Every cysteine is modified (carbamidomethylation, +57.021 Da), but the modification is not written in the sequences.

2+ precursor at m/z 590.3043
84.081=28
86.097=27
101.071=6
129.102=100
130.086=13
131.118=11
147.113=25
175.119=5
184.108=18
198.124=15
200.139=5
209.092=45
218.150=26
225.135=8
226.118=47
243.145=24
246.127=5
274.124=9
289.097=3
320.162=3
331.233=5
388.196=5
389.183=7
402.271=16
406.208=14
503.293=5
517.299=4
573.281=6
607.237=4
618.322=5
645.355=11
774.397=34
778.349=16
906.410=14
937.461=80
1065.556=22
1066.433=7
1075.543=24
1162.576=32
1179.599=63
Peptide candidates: {"NKQEYDALAK": "firm, 99%"}
Modifications: none | Explained intensity: 63% | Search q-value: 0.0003 | From protein: THO complex subunit 7 homolog (thoc7, A7RX34)
Peak identities: y1-H2O (129.10), y8 (937.46), precursor (1179.60), b2-NH3 (226.12), imm K-NH3 (84.08), imm L/I (86.10), y2 (218.15), y1 (147.11), b2 (243.15), y9 (1065.56), y4 (402.27), y1-NH3 (130.09), b2-H2O (225.14), imm Q (101.07), y3 (331.23), y2-H2O (200.14), y5 (517.30)

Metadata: Species: Nematostella vectensis. The proteins underwent trypsin digestion. The peptides were measured on Q Exactive. Note that fragments of known charge are reported as if singly charged.